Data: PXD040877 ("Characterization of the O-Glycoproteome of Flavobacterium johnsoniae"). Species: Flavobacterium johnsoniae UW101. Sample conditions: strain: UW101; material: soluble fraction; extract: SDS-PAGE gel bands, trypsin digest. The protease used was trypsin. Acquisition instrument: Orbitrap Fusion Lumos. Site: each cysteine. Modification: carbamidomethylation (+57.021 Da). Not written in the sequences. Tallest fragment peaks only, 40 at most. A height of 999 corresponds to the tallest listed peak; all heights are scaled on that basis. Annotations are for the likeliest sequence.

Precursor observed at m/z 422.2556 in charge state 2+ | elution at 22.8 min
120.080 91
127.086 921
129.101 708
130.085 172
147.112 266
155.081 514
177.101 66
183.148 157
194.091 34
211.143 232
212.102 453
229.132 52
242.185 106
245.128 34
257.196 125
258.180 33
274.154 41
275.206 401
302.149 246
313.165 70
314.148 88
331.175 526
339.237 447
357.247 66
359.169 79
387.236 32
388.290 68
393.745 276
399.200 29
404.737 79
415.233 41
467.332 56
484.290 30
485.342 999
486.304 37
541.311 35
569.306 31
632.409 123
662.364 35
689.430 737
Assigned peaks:
ion	m/z
y1	147.112
y2	275.206
y3	388.290
y4	485.342
y5	632.409
y6	689.430
y7^2	393.745
b2	155.081
b3	212.102
b4	359.169
b6	569.306
y1-H2O	129.101
y1-NH3	130.085
y2-H2O	257.196
y2-NH3	258.180
y4-H2O	467.332
b3-H2O	194.091
a2	127.086
a4	331.175
a6	541.311
int PL-CO	183.148
int PL	211.143
int LK	242.185
int FP	245.128
int PGF	302.149
int PLK	339.237
int PGFP	399.200
int GFPL	415.233
int FPLK	486.304
immonium F	120.080
Match: GPGFPLKK
Probability: 0.99
Also possible: none found
PTMs: none
Theoretical neutral mass: 842.5014 Da
Precursor mass error: -5.7 ppm
Matched intensity: 93%
Backbone bonds with an ion: 7 of 7
Protein: Cyclic-AMP phosphodiesterase (Fjoh_1224, A5FKL1)
Protein's organism: Flavobacterium johnsoniae